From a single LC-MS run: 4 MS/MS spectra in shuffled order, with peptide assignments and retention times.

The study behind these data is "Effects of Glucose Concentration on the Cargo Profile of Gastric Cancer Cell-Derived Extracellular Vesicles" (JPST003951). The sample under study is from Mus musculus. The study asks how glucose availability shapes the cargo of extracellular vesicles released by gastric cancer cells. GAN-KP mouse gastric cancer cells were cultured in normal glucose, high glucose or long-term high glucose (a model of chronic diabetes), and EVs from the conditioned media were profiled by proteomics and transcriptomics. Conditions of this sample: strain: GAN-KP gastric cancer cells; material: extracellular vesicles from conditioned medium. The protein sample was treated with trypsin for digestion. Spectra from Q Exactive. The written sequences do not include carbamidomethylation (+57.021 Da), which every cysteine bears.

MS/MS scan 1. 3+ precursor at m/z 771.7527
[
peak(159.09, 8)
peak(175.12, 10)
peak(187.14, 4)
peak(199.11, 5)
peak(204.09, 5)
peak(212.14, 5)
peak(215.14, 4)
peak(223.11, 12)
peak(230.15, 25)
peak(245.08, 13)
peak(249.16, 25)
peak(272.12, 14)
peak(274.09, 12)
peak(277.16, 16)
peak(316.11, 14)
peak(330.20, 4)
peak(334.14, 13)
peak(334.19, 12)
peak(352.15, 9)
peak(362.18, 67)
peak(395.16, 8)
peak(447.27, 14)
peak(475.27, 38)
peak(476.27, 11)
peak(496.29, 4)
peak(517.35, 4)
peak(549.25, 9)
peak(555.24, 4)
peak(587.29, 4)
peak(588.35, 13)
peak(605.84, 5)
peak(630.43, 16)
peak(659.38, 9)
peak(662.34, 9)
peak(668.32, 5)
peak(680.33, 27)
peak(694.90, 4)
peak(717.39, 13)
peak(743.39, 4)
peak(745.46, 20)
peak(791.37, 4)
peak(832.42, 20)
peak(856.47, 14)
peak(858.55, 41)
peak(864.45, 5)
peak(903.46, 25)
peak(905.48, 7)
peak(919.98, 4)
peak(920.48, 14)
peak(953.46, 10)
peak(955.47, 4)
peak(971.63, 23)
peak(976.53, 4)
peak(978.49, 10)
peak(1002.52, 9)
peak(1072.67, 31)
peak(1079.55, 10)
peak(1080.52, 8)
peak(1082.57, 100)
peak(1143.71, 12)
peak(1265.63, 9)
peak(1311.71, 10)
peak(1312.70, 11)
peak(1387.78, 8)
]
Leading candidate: (pyro)-QLHLLEDAVTKPELRPCPTL [near certain, 99%]
Labelled peaks: 215.14 -> y2-H2O | 316.11 -> internal EDA | 330.20 -> y3 | 334.19 -> a3 | 362.18 -> b3 | 447.27 -> a4 | 475.27 -> b4 | 496.29 -> internal PELR | 587.29 -> y5 | 588.35 -> b5 | 605.84 -> y10++ | 717.39 -> b6 | 743.39 -> y6 | 832.42 -> b7 | 856.47 -> y7 | 903.46 -> b8 | 919.98 -> y16++ | 976.53 -> y17++ | 1002.52 -> b9 | 1082.57 -> y9 | 1311.71 -> y11 | 1312.70 -> y11 isotope
Recorded at 57.2 min

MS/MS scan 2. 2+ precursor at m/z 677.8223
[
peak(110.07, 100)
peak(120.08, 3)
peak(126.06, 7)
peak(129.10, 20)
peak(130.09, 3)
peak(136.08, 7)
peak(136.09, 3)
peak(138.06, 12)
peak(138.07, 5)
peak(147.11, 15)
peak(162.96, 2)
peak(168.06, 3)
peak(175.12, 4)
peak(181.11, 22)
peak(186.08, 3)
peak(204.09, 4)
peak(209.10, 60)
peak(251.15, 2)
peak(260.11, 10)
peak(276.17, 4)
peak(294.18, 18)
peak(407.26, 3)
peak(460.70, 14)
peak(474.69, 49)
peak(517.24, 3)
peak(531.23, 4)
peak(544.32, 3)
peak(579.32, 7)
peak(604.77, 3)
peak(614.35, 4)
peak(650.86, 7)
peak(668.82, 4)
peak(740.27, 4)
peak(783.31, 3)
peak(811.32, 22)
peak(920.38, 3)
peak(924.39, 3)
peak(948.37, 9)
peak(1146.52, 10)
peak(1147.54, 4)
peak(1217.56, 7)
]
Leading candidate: HACANQEHIFK [near certain, 99%]
Labelled peaks: 110.07 -> imm H | 120.08 -> imm F | 129.10 -> y1-H2O | 130.09 -> y1-NH3 | 147.11 -> y1 | 181.11 -> a2 | 209.10 -> b2 | 251.15 -> internal HI | 276.17 -> y2-H2O | 294.18 -> y2 | 407.26 -> y3 | 474.69 -> b8++ | 531.23 -> b9++ | 544.32 -> y4 | 604.77 -> b10++ | 668.82 -> prec-H2O++ | 811.32 -> b7 | 920.38 -> a8 | 948.37 -> b8 | 1217.56 -> y10
Recorded at 8.0 min

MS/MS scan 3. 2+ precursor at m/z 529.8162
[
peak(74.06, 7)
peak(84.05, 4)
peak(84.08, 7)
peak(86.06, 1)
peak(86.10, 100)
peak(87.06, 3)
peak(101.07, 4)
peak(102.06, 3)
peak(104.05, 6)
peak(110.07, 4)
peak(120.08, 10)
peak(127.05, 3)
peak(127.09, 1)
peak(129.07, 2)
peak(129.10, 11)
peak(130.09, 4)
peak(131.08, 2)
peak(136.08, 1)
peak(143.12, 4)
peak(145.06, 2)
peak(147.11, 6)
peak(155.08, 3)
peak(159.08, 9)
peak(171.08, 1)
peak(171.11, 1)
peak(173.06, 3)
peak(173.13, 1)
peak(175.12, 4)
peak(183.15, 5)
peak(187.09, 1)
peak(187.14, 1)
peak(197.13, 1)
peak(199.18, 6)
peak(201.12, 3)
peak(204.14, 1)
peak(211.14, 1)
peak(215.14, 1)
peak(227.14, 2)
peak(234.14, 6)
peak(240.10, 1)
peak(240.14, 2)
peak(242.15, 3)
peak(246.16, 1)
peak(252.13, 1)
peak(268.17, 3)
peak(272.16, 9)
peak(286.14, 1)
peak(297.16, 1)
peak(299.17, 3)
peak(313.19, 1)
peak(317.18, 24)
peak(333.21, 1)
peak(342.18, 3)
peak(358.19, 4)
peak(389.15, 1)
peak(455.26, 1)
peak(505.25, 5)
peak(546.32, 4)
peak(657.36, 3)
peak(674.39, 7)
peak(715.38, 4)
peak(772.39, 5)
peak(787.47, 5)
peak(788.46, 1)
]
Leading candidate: TGLIQNVVSK [near certain, 99%]
Labelled peaks: 74.06 -> a1 | 84.05 -> imm Q-NH3 | 84.08 -> imm K-NH3 | 86.10 -> imm L/I | 87.06 -> imm N | 101.07 -> imm Q | 129.10 -> y1-H2O | 130.09 -> y1-NH3 | 131.08 -> a2 | 143.12 -> internal GL-CO | 147.11 -> y1 | 159.08 -> b2 | 171.11 -> internal GL | 234.14 -> y2 | 242.15 -> internal IQ | 272.16 -> b3 | 313.19 -> internal NVV | 333.21 -> y3 | 342.18 -> internal QNV | 455.26 -> internal IQNV | 546.32 -> y5 | 657.36 -> y6-NH3 | 674.39 -> y6 | 787.47 -> y7
Recorded at 26.4 min

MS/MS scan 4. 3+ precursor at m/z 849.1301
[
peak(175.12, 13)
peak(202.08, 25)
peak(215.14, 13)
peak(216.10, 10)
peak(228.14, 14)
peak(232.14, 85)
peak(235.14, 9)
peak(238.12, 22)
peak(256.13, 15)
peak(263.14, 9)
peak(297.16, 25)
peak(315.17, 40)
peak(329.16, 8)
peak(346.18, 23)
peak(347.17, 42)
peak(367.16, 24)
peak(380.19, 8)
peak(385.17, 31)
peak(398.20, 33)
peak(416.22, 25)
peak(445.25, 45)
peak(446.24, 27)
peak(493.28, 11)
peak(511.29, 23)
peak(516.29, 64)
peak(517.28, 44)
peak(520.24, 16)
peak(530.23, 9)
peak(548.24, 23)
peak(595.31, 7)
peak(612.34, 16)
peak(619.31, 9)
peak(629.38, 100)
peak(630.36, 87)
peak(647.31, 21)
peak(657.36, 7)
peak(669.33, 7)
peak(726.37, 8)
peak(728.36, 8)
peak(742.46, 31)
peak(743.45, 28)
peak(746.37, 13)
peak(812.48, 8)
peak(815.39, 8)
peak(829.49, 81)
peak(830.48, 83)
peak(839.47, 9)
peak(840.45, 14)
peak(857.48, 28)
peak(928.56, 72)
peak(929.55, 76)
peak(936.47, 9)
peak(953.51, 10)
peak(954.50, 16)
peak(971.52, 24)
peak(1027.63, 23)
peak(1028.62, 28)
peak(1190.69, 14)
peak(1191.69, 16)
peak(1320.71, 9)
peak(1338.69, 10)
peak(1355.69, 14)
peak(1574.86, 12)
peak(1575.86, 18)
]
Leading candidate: NSITLTNLNPGTEYVVSIIAVNGR [near certain, 99%]
Labelled peaks: 175.12 -> y1 | 202.08 -> b2 | 215.14 -> internal IT | 216.10 -> internal TN | 228.14 -> internal NL | 232.14 -> y2 | 235.14 -> internal YV-CO | 238.12 -> internal PGT-H2O | 256.13 -> internal PGT | 263.14 -> internal YV | 297.16 -> b3-H2O | 315.17 -> b3 | 329.16 -> y3-NH3 | 346.18 -> y3 | 385.17 -> internal PGTE | 398.20 -> b4-H2O | 416.22 -> b4 | 445.25 -> y4 | 511.29 -> b5-H2O | 516.29 -> y5 | 548.24 -> internal PGTEY | 612.34 -> b6-H2O | 629.38 -> y6 | 647.31 -> internal PGTEYV | 742.46 -> y7 | 829.49 -> y8 | 839.47 -> b8-H2O | 840.45 -> b8-NH3 | 857.48 -> b8 | 928.56 -> y9 | 953.51 -> b9-H2O | 954.50 -> b9-NH3 | 971.52 -> b9 | 1027.63 -> y10 | 1190.69 -> y11 | 1191.69 -> y11 isotope | 1355.69 -> b13 | 1574.86 -> y15 | 1575.86 -> y15 isotope
Recorded at 67.6 min